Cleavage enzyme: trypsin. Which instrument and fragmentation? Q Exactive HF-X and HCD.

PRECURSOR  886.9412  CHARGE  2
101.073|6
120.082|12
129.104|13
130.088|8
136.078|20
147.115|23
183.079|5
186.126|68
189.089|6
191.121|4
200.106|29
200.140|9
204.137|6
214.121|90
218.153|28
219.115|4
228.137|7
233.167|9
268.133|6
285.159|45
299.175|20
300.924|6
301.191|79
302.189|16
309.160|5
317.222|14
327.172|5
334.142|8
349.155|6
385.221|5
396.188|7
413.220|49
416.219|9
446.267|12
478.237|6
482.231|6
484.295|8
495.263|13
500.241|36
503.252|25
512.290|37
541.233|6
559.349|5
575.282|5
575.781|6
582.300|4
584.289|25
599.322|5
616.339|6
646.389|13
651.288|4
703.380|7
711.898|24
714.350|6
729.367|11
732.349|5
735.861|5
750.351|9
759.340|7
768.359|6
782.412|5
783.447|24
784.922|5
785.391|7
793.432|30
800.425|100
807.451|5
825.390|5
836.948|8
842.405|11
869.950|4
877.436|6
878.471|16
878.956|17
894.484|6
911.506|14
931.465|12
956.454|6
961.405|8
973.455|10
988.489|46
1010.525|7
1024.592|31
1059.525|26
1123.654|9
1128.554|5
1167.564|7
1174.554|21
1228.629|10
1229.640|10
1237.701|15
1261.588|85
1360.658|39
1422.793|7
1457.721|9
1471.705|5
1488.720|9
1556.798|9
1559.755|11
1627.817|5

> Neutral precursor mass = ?
The value is 1771.868 Da, the product of (m/z − 1.00728) and 2.

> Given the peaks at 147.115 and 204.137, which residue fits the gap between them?
Delta = 57.022; match: glycine (G) (residue mass 57.021).

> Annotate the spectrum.
147.115: y1, 204.137: y2, 301.191: y3, 416.219: y4, 503.252: y5, 616.339: y6, 800.425: y8, 931.465: y9, 988.489: y10, 1059.525: y11, 1174.554: y12, 1261.588: y13, 1360.658: y14, 1488.720: y15, 1559.755: y16, 214.121: b2, 285.159: b3, 413.220: b4, 512.290: b5, 599.322: b6, 714.350: b7, 785.391: b8, 842.405: b9, 973.455: b10, 129.104: y1-H2O, 130.088: y1-NH3, 782.412: y8-H2O, 735.861: y15-H2O++, 268.133: b3-NH3, 495.263: b5-NH3, 582.300: b6-NH3, 768.359: b8-NH3, 825.390: b9-NH3, 186.126: a2, 385.221: a4, 484.295: a5, 200.106: int AQ, 200.140: int QV-CO, 228.137: int QV, 299.175: int VAQ, 500.241: int PSISD, 101.073: Imm-Q

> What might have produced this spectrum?
NVAQVSDAGMPSISDPGK (0.99)

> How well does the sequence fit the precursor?
Error in ppm: +15.1 (calculated m/z 886.9278).

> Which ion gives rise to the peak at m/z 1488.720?
Ion y15 is the peak at m/z 1488.720: the last 15 residues (QVSDAGMPSISDPGK), charge 1+.

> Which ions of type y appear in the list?
y1, y2, y3, y4, y5, y6, y8, y9, y10, y11, y12, y13, y14, y15 and y16.